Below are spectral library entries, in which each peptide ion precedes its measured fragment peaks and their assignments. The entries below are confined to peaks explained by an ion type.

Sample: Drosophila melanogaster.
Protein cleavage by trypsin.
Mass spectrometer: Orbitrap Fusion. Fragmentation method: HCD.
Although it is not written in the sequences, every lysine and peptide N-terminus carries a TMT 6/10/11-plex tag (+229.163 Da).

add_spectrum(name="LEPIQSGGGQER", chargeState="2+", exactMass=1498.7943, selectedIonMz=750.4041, ions={
    158.093: (0.06, "y1-NH3"),
    175.119: (0.33, "y1"),
    183.149: (0.07, "internal-PI-CO"),
    186.088: (0.03, "internal-GQ"),
    211.144: (0.03, "internal-PI"),
    230.170: (0.84, "cleaved tag"),
    287.135: (0.06, "y2-NH3"),
    304.162: (0.04, "y2"),
    315.260: (0.41, "a1"),
    339.203: (0.09, "internal-PIQ"),
    343.254: (0.59, "b1"),
    444.303: (0.36, "a2"),
    472.297: (1.00, "b2"),
    489.242: (0.03, "y4"),
    546.264: (0.04, "y5"),
    569.351: (0.13, "b3"),
    586.259: (0.04, "y6-NH3"),
    603.286: (0.11, "y6"),
    654.440: (0.12, "a4"),
    673.291: (0.05, "y7-NH3"),
    682.435: (0.23, "b4"),
    690.318: (0.18, "y7"),
    741.401: (0.09, "prec-H2O 2+"),
    782.500: (0.05, "a5"),
    800.367: (0.02, "y8-H2O"),
    801.350: (0.07, "y8-NH3"),
    810.495: (0.18, "b5"),
    818.378: (0.15, "y8"),
    897.527: (0.05, "b6"),
    931.462: (0.06, "y9"),
    954.549: (0.04, "b7"),
    1010.504: (0.04, "y10-H2O"),
    1011.490: (0.07, "y10-NH3"),
    1011.570: (0.04, "b8"),
    1028.515: (0.95, "y10"),
    1068.592: (0.05, "b9"),
    1139.547: (0.06, "y11-H2O"),
    1157.557: (0.25, "y11"),
    1196.651: (0.03, "b10")
})
P(correct): 99%